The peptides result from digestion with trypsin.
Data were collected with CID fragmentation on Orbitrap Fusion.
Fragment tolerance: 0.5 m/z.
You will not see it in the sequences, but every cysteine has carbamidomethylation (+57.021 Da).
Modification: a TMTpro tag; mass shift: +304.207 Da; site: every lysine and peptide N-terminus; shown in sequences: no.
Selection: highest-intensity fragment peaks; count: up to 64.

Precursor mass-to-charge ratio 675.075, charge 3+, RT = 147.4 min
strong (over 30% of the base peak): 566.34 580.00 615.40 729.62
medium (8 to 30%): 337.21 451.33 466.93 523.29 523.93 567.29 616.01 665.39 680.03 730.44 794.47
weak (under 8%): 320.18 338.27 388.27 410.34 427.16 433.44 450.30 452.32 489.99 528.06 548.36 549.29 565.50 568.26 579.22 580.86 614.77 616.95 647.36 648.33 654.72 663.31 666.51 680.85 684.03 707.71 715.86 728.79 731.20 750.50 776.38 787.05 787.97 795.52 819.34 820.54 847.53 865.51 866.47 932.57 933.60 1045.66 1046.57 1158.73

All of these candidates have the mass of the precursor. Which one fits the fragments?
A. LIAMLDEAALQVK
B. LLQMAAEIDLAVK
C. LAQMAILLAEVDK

C
b and y ions matched to peaks: 3 for A, 3 for B and 12 for C.

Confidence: 99%
Fragment assignments:
mz,ion
451.33,y(1)
566.34,y(2)
665.39,y(3)
794.47,y(4)
865.51,y(5)
932.57,b(6)
466.93,b(6)^2+
1045.66,b(7)
523.29,b(7)^2+
1158.73,b(8)
580.00,b(8)^2+
615.40,b(9)^2+
680.03,b(10)^2+
729.62,b(11)^2+
787.05,b(12)^2+
548.36,y(2)-H2O
647.36,y(3)-H2O
452.32,y(1) isotope
549.29,y(2)-H2O isotope
567.29,y(2) isotope
648.33,y(3)-H2O isotope
666.51,y(3) isotope
795.52,y(4) isotope
866.47,y(5) isotope
933.60,b(6) isotope
1046.57,b(7) isotope